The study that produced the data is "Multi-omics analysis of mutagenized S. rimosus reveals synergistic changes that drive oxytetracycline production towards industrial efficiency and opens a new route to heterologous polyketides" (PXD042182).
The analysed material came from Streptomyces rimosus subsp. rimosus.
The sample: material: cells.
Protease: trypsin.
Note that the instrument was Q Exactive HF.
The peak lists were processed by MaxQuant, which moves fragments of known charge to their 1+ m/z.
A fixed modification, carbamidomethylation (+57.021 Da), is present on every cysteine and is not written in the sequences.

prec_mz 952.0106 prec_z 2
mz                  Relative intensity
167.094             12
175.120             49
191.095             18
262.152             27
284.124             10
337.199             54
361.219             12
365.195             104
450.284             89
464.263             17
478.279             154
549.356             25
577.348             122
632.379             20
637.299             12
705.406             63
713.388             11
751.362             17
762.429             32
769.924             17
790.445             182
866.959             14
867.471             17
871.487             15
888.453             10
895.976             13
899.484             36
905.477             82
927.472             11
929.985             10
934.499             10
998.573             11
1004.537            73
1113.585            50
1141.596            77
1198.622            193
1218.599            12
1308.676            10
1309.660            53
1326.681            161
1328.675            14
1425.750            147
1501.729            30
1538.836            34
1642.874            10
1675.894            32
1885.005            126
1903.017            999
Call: LGGHLVQGHVDGTGTIVSR
ID confidence: 0.99
PTMs: none | Calculated mass: 1902.0072 Da | Precursor error: -0.3 ppm | Intensity explained: 89% | Backbone bonds with an ion: 15 of 18 | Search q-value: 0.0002 | Taxon: Streptomyces rimosus | Observed mass: 1902.007 Da | Order taken from the database: L1-G2, G12-T13, T15-I16
Fragment matches: y1 (175.120), y2 (262.152), a4 (337.199), y3 (361.219), b4 (365.195), a5 (450.284), b5 (478.279), a6 (549.356), b6 (577.348), y6 (632.379), b7 (705.406), b8 (762.429), y15++ (769.924), y8 (790.445), y17++ (866.959), a9 (871.487), y9-NH3 (888.453), b9 (899.484), y9 (905.477), y10 (1004.537), b11 (1113.585), y11 (1141.596), y12 (1198.622), y13-H2O (1308.676), y13-NH3 (1309.660), y13 (1326.681), b14 (1328.675), y14 (1425.750), y15 (1538.836), y16 (1675.894), p (1903.017)